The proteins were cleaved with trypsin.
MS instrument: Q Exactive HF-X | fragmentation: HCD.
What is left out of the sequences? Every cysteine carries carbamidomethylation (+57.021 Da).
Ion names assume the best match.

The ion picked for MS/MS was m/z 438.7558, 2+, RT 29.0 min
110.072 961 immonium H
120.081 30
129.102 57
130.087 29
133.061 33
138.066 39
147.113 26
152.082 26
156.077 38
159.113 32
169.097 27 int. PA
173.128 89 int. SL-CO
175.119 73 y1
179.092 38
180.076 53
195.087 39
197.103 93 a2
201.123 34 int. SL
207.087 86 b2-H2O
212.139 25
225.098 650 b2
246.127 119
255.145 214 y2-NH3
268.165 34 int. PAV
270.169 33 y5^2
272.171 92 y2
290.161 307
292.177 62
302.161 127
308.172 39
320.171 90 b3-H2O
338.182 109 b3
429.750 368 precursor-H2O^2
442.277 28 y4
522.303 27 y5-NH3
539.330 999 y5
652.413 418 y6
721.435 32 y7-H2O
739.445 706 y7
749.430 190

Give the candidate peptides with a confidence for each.
HSLPAVPR - 99%

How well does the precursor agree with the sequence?
The theoretical value, m/z 438.7561, yields a relative error of -0.8 ppm.

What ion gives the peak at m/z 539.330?
m/z 539.330 is labelled y5, which refers to the last 5 residues (PAVPR), charge 1+.